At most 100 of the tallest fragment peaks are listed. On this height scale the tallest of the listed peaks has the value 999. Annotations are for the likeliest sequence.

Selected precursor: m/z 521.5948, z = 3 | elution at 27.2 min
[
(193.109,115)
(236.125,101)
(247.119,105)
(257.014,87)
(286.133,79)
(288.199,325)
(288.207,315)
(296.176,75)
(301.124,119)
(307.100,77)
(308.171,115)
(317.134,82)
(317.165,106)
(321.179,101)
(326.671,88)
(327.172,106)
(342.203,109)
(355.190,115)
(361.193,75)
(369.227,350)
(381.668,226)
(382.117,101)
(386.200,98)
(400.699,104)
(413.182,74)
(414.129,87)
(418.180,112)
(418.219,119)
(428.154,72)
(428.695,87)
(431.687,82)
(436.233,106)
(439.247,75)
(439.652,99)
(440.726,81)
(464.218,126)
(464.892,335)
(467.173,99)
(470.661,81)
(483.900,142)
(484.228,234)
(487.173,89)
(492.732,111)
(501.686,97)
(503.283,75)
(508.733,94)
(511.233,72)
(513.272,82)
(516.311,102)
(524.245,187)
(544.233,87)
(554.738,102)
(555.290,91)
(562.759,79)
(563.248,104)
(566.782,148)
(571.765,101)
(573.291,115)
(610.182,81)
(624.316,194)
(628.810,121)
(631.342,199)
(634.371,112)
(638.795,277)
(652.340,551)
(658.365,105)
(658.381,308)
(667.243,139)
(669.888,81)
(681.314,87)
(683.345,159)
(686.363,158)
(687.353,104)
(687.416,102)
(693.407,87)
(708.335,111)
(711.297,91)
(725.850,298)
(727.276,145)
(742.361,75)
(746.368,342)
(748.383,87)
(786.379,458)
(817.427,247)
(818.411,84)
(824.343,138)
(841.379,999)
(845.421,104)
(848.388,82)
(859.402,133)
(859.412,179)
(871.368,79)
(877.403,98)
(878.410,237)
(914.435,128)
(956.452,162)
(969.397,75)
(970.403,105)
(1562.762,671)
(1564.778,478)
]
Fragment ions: 288.207 y2 +LR | 516.311 y4 +LD | 631.342 y5 +D | 746.368 y6 +D | 877.403 y7 +M | 571.765 y9(2+) +QH | 464.892 y11(3+) +HL | 483.900 y12(3+) +G | 308.171 b3 +LGH | 686.363 b6 +LQH | 817.427 b7 +M | 524.245 b9(2+) +DD | 386.200 y3-NH3 | 859.402 y7-H2O | 562.759 y9-H2O(2+) | 563.248 y9-NH3(2+) | 400.699 b7-NH3(2+) | 914.435 b8-H2O | 658.381 a6
Ranking:
1. LGHLQHMDDLDLR [very high]
Modified residues: none
Explained intensity: 21%
Bonds covered: 9 of 12
From protein: Alanine racemase (CCNA_03204, A0A0H3CCM6)
Taxon: Caulobacter vibrioides
Order not shown by the fragments: Q5-H6, L10-D11, L12-R13

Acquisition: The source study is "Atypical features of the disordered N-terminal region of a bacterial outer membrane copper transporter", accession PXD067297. The sample derives from Caulobacter vibrioides NA1000. The sample: strain: NA1000; medium: PYE. Enzymatic digestion was performed using trypsin. The experiment used timsTOF Pro as its mass spectrometer.